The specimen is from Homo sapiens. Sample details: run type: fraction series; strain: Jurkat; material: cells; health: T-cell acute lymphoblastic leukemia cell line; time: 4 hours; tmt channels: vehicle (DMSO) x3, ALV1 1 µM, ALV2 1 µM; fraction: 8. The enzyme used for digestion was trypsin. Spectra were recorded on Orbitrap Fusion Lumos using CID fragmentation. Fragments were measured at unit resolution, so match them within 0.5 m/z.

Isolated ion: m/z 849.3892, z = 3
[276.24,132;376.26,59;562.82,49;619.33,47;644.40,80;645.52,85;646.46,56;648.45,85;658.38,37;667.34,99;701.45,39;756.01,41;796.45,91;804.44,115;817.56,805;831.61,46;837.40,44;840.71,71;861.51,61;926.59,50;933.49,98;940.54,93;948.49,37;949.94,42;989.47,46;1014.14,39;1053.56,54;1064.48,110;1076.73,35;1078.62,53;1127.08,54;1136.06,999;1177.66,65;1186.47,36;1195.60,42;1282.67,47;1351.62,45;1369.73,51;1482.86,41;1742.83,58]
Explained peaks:
276.24 y2+
667.34 y5+
804.44 y6+
933.49 y7+
1064.48 y8+
1351.62 y11+
562.82 y14+++
644.40 b4+
701.45 b5+
861.51 b6+
948.49 b7+
1195.60 b9+
1282.67 b10+
1369.73 b11+
1482.86 b12+
1742.83 b14+
940.54 b15++
1014.14 b16++
1078.62 b17++
1136.06 b18++
1186.47 b19++
1127.08 b18-H2O++
Rank 1: [TMT6plex]-SLTIGC[Carbamidomethyl]SSC[Carbamidomethyl]SSLMEHFEDTR - confident
Precursor mass error: +0.3 ppm
Explained intensity: 57%
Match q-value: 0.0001
Protein: HAUS augmin-like complex subunit 7 (HAUS7, Q99871)
Precursor neutral mass: 2545.146 Da